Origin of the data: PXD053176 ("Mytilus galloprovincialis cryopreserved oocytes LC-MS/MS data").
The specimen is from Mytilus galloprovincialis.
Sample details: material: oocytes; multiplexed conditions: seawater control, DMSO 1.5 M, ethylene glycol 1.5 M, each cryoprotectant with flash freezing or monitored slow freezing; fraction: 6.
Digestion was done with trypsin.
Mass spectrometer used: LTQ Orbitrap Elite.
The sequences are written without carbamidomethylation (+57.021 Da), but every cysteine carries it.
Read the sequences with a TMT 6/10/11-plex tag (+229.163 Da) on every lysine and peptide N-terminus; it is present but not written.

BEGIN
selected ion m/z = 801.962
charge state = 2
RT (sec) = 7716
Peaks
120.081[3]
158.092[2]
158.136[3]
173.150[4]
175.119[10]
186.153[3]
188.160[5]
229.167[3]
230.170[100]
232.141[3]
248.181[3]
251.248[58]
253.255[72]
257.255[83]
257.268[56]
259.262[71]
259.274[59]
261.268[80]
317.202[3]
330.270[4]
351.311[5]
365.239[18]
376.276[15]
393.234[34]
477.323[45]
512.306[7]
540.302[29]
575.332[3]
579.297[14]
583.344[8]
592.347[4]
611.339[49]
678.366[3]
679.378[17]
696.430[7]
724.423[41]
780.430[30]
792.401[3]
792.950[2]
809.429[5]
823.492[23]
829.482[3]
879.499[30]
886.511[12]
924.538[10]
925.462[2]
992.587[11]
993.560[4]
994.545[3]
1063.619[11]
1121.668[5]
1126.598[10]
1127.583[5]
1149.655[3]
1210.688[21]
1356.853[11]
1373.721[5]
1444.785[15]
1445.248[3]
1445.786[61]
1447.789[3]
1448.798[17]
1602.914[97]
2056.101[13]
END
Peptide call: YFAIVTSDTK - almost certain
Elemental formula: C69[13C]8H121N13[15N]2O21
Calculated mass: 1601.9071 Da
Bonds covered: 9 of 9
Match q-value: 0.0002
Neutral mass: 1601.909 Da
Stretches of unproven order: none
Annotated peaks:
mz,ion
376.276,y1
477.323,y2
592.347,y3
679.378,y4
780.430,y5
879.499,y6
992.587,y7
1063.619,y8
1210.688,y9
393.234,b1
540.302,b2
611.339,b3
724.423,b4
823.492,b5
924.538,b6
1126.598,b8
993.560,b7-H2O
365.239,a1
512.306,a2
583.344,a3
696.430,a4
792.950,prec-H2O^2
1602.914,prec
120.081,F immonium
230.170,whole tag
Probable second peptide in the scan: SFDVNKPGSEVDDLKGGVAGGSILR, 4+, precursor 801.95. Ions: y1 175.119, b3 579.297, b4 678.366, y10 886.511, y12 1356.853